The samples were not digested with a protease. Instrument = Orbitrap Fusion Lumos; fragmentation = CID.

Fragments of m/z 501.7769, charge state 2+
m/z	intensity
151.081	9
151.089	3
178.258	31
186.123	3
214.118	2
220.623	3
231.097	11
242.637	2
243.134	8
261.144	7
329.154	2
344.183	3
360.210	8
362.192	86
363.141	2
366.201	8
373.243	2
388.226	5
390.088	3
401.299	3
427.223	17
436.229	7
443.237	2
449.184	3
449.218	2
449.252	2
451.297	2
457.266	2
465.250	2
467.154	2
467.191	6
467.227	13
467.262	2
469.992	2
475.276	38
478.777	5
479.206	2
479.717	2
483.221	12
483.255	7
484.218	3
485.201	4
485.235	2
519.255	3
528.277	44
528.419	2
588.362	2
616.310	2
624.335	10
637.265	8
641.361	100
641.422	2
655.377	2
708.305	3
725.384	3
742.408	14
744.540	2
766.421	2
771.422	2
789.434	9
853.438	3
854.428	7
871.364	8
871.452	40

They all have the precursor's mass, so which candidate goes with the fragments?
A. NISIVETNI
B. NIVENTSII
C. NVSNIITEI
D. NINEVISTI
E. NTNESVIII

Choice C (NVSNIITEI).

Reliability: 0.99
Interpreted peaks: a2 (186.123) | b2 (214.118) | TE internal (231.097) | y2-18 (243.134) | y2 (261.144) | y3-18 (344.183) | y3 (362.192) | y4-18 (457.266) | y4 (475.276) | b5 (528.277) | y5 (588.362) | b6-17 (624.335) | b6 (641.361) | b7-17 (725.384) | b7 (742.408) | y7-18 (771.422) | y7 (789.434) | b8-18 (853.438) | b8-17 (854.428) | b8 (871.452)